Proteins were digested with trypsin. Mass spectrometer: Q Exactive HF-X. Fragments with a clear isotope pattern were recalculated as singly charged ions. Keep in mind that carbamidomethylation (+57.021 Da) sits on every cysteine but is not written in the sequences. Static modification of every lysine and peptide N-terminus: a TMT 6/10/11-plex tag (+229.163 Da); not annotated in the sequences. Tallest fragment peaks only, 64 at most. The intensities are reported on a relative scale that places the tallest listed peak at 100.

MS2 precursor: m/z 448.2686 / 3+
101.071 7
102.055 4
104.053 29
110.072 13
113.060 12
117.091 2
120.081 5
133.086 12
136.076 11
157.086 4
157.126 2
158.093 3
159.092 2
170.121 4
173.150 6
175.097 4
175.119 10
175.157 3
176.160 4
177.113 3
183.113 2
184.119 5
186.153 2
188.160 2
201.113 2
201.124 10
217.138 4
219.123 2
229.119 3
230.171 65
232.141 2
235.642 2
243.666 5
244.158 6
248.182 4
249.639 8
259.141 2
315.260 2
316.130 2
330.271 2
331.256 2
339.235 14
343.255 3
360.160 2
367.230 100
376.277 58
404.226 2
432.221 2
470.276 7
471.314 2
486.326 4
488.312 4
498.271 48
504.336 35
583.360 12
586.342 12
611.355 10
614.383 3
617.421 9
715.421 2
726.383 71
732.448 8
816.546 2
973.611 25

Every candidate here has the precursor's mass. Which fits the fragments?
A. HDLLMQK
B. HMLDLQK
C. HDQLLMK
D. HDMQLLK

(B)

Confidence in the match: confident
Ions assigned: {"b1": 367.230, "b4": 726.383, "tag ion": 230.171, "y1": 376.277, "b2": 498.271, "y2": 504.336, "M immonium": 104.053, "a1": 339.235, "H immonium": 110.072, "a3": 583.360, "b3": 611.355, "internal LD-CO": 201.124, "y3": 617.421, "b2++": 249.639, "y4": 732.448, "Q immonium": 101.071, "a2": 470.276, "y2-NH3++": 244.158, "b1++": 184.119, "y2-H2O": 486.326, "internal LD": 229.119, "internal MLD": 360.160, "y4-NH3": 715.421}